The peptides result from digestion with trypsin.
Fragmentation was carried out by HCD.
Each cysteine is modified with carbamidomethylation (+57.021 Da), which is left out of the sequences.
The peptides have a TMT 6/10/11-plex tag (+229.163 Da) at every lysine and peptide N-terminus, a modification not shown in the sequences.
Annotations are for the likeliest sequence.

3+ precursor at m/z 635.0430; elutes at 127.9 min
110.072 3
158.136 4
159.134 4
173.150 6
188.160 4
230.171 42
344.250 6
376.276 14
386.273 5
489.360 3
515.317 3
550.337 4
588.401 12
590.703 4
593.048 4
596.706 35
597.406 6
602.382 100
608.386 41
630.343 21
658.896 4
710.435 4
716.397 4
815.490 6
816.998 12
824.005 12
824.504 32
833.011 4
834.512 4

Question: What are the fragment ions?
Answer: 602.38 is p-H3PO4 3+, 230.17 is intact tag, 630.34 is b3, 376.28 is y1, 588.40 is y6-H3PO4 2+, 386.27 is b1, 710.44 is y8-H3PO4 2+, 658.90 is b7-H3PO4 2+, 515.32 is b2, 489.36 is y2

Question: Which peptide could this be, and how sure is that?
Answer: REDS[+79.9663]KLFLK
Match probability: 0.99

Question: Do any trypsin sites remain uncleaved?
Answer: Number missed: 2, directly after R1 and K5.

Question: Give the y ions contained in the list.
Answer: y1 and y2.

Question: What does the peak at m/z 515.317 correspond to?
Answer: The peak at m/z 515.317 is assigned to b2, which represents the first 2 residues (RE), charge 1+.